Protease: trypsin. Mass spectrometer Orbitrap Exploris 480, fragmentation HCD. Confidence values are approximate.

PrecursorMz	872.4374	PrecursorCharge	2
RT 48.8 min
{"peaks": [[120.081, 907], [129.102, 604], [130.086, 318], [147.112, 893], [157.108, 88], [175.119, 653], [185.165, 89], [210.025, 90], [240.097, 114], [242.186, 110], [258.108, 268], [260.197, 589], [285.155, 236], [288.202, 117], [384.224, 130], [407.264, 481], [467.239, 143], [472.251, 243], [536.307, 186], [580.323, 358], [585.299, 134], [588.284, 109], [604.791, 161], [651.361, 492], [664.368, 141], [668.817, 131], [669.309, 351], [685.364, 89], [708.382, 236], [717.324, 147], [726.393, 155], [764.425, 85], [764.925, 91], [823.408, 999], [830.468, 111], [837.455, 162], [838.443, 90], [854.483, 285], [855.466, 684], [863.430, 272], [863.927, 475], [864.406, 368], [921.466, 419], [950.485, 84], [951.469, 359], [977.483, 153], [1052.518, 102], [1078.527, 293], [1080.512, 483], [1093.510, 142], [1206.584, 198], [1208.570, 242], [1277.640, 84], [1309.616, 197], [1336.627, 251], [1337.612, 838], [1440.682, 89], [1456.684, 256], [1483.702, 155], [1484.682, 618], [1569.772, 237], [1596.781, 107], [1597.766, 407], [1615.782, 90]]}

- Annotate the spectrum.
  120.081 -> imm. F; 129.102 -> y1-H2O; 130.086 -> y1-NH3; 147.112 -> y1; 240.097 -> internal-QE-H2O; 242.186 -> y2-H2O; 258.108 -> internal-QE; 260.197 -> y2; 407.264 -> y3; 467.239 -> b3; 536.307 -> y4; 580.323 -> b4; 604.791 -> b10++; 651.361 -> b5; 664.368 -> y5; 669.309 -> b11++; 708.382 -> b6; 823.408 -> b7; 863.430 -> precursor-H2O++; 863.927 -> precursor-NH3++; 921.466 -> y7; 951.469 -> b8; 1052.518 -> a9; 1080.512 -> b9; 1093.510 -> y9; 1208.570 -> b10; 1277.640 -> y11; 1309.616 -> a11; 1337.612 -> b11; 1456.684 -> a12; 1484.682 -> b12; 1569.772 -> a13; 1597.766 -> b13

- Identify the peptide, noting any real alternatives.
    RFYLAGN[Deamidated]QEQEFLK: 99%

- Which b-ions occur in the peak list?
  b3, b4, b5, b6, b7, b8, b9, b10, b11, b12 and b13.

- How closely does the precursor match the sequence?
  The calculated m/z is 872.4387, so the error is -1.5 ppm.

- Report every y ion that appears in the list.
  y1, y2, y3, y4, y5, y7, y9 and y11.